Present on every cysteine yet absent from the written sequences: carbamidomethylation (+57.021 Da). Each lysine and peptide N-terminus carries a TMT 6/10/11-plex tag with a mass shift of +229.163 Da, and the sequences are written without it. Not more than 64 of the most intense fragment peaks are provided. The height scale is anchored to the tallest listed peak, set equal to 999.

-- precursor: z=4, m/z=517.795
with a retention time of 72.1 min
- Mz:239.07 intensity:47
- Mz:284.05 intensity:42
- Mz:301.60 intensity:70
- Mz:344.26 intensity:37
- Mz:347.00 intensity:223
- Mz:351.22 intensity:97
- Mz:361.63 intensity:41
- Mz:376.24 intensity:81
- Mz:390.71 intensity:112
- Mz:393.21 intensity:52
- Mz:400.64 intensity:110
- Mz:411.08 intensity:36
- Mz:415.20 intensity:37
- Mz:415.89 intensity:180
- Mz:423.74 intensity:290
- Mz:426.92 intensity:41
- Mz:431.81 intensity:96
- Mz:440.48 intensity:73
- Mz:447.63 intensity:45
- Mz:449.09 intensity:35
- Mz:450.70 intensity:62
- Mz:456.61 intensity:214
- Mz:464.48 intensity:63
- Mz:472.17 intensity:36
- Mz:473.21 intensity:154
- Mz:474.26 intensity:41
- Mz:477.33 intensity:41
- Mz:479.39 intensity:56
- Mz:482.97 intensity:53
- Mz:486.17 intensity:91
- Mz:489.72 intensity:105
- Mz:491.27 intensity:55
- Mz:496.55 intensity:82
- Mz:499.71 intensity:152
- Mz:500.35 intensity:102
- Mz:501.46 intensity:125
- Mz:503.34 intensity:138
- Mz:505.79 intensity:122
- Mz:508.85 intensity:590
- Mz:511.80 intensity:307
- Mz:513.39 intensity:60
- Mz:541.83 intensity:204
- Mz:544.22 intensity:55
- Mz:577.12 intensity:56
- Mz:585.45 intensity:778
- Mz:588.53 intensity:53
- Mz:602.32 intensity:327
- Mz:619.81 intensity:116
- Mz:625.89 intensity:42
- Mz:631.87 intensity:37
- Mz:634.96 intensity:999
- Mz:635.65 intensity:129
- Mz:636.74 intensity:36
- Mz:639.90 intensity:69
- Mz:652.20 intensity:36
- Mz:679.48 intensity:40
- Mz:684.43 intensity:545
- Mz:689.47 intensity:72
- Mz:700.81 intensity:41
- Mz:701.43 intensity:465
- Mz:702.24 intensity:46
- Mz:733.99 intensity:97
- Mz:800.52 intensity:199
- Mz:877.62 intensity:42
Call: DEQVVVSHDANLKR
Reliability: confident
Modifications: only the fixed ones | Chemical formula: C83[13C]8H152N24[15N]2O28 | Calculated monoisotopic mass: 2067.1478 Da | Intensity explained: 49% | Backbone bonds with an ion: 6 of 13 | Taxon: Mus musculus | Observed mass: 2067.151 Da | Order taken from the database: D1-Q3, H8-D9, A10-R14
Peak labels:
* 390.71 = y8 3+
* 415.89 = y5 2+
* 423.74 = y9 3+
* 541.83 = y7 2+
* 585.45 = y8 2+
* 602.32 = b3
* 619.81 = b9 2+
* 634.96 = y9 2+
* 684.43 = y10 2+
* 701.43 = b4
* 702.24 = b4 13C
* 733.99 = y11 2+
* 800.52 = b5

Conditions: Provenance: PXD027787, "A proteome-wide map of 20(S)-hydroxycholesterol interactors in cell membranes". This sample is of Mus musculus origin. Conditions of this sample: strain: NIH3T3; material: cell lysate; extract: biotinylated 20(S)-hydroxycholesterol probe pulldown; method: TMT6plex labelling, real-time search. The digesting enzyme was trypsin. Peptide fragmentation: CID. Fragments were measured at unit resolution, so match them within 0.5 m/z.